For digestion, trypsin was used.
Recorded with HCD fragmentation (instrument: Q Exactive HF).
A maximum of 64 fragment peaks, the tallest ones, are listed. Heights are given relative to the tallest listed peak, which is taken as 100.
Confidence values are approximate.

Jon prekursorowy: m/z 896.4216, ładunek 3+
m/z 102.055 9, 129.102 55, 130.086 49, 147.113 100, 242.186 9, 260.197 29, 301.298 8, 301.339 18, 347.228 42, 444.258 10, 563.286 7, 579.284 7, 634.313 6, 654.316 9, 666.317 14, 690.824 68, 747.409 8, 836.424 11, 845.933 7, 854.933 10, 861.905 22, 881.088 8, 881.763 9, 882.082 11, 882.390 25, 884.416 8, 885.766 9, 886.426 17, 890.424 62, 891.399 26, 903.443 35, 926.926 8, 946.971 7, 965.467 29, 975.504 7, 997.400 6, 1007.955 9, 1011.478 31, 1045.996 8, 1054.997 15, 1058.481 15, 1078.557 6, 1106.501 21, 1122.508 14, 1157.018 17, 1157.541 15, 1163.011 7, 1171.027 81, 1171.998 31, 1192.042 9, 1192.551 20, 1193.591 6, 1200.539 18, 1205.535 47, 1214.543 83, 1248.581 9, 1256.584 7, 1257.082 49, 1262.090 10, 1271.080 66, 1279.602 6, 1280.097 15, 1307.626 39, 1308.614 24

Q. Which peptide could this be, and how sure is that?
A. SSLRQTYELNDLNRDSESCESLK (0.99)

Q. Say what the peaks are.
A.
| m/z | ion |
|---|---|
| 102.06 | immonium E |
| 129.10 | y1-H2O |
| 130.09 | y1-NH3 |
| 147.11 | y1 |
| 242.19 | y2-H2O |
| 260.20 | y2 |
| 347.23 | y3 |
| 444.26 | b4 |
| 579.28 | y5 |
| 654.32 | b11(2+) |
| 666.32 | y6 |
| 690.82 | y12(2+) |
| 836.42 | b7 |
| 845.93 | b14(2+) |
| 861.91 | y15(2+) |
| 882.39 | y8 |
| 890.42 | precursor-H2O(3+) |
| 903.44 | b15(2+) |
| 946.97 | b16(2+) |
| 965.47 | b8 |
| 997.40 | y9 |
| 1007.96 | y17(2+) |
| 1011.48 | b17(2+) |
| 1046.00 | b18-H2O(2+) |
| 1055.00 | b18(2+) |
| 1058.48 | y18(2+) |
| 1078.56 | b9 |
| 1106.50 | b19(2+) |
| 1122.51 | y19(2+) |
| 1171.03 | b20(2+) |
| 1192.04 | y20-NH3(2+) |
| 1192.55 | y20-NH3(2+) 13C |
| 1200.54 | y20(2+) |
| 1205.54 | b21-H2O(2+) |
| 1214.54 | b21(2+) |
| 1248.58 | y21-NH3(2+) |
| 1257.08 | y21(2+) |
| 1262.09 | b22-H2O(2+) |
| 1271.08 | b22(2+) |
| 1307.63 | b11 |

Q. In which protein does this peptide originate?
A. Phospholipid phosphatase-related protein type 4 (Plppr4, Q7TME0), residues 658 to 680.

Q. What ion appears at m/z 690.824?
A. Peak at m/z 690.824, assigned y12(2+): the last 12 residues (LNRDSESCESLK), charge 2+.

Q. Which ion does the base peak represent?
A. At m/z 147.113 the ion is y1, which denotes the last residue (K), charge 1+.